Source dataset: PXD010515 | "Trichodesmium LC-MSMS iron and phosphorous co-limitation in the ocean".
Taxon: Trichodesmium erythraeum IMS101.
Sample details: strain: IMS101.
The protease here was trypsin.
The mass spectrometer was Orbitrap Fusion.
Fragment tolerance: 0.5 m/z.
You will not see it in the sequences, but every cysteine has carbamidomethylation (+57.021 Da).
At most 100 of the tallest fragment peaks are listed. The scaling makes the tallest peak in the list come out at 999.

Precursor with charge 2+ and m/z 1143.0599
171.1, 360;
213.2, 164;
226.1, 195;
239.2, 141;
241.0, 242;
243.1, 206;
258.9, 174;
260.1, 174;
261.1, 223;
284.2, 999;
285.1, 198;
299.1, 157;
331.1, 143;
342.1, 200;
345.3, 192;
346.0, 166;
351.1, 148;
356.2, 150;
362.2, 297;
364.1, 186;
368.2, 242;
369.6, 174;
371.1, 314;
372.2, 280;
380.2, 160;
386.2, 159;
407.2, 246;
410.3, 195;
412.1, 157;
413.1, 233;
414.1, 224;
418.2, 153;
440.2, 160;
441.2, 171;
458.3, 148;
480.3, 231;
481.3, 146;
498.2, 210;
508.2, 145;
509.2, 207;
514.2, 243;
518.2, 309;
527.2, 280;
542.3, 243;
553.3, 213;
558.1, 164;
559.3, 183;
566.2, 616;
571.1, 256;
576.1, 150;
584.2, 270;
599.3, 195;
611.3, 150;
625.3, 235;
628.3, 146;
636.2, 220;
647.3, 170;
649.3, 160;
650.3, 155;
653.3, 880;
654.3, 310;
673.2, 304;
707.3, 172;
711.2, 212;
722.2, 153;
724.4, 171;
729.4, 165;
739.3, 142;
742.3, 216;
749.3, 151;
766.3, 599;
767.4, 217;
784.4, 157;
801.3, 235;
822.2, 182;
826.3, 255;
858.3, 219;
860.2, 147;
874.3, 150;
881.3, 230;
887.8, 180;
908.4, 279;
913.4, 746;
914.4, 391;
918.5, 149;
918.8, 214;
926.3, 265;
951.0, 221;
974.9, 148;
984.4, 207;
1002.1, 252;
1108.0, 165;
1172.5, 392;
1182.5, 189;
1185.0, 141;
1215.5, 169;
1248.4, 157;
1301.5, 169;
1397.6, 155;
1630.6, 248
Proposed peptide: LGLLEESDGAQCVFLSGFTNK (99%)
Molecular formula: C100H157N25O34S | Monoisotopic mass: 2284.1045 Da | Error: +0.3 ppm | Share of listed intensity explained: 31% | Backbone bonds with an ion: 12 of 20 | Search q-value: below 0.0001 | Protein: Arginine--tRNA ligase (argS, Q10XL4)
Annotation:
b2: 171.1
y2-H2O: 243.1
y2: 261.1
b3: 284.2
y3: 362.2
a5: 498.2
y4: 509.2
y5: 566.2
y6-NH3: 636.2
y6: 653.3
y6 13C: 654.3
b7-H2O: 724.4
b7: 742.3
y7-NH3: 749.3
y7: 766.3
y7 13C: 767.4
y8: 913.4
y10: 1172.5
y15: 1630.6